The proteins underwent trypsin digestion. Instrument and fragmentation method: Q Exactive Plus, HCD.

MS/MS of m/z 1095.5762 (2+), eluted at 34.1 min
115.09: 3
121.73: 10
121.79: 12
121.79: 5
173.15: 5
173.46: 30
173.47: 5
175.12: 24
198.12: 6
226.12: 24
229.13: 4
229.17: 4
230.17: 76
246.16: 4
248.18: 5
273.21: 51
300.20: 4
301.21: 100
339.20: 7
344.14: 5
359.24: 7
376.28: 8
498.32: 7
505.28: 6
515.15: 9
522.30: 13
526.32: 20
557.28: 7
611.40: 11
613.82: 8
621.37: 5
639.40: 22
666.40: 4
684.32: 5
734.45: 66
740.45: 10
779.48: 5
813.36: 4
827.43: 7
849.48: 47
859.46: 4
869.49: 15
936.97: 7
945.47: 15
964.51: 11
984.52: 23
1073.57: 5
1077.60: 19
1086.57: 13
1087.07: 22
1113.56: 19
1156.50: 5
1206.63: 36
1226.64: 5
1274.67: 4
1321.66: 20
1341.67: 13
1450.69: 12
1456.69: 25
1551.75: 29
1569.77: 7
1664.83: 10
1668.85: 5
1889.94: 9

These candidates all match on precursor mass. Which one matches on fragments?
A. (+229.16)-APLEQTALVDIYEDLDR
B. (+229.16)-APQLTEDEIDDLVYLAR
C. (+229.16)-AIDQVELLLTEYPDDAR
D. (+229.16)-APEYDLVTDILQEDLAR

Final answer: B, (+229.16)-APQLTEDEIDDLVYLAR.

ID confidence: 99%
Peak assignments:
- b(1), 301.21
- tag ion, 230.17
- y(6), 734.45
- a(1), 273.21
- y(7), 849.48
- y(10), 1206.63
- y(13), 1551.75
- b(11), 1456.69
- int. PQ, 226.12
- y(1), 175.12
- b(7), 984.52
- b(4), 639.40
- prec-NH3²⁺, 1087.07
- b(3), 526.32
- y(11), 1321.66
- b(8), 1113.56
- y(9), 1077.60
- y(16)²⁺, 945.47
- b(6), 869.49
- y(4), 522.30
- prec-H2O²⁺, 1086.57
- b(10), 1341.67
- y(12), 1450.69
- a(4), 611.40
- y(8), 964.51
- y(14), 1664.83
- b(5), 740.45
- y(16), 1889.94
- a(3), 498.32
- int. PQL, 339.20
- y(3), 359.24
- y(16)-NH3²⁺, 936.97
- b(12), 1569.77
- int. PQ-CO, 198.12
- y(4)-NH3, 505.28
- b(13), 1668.85
- int. PQLTED, 684.32
- y(5), 621.37
- int. IDD, 344.14
- b(9), 1226.64
- y(2), 246.16
- y(2)-NH3, 229.13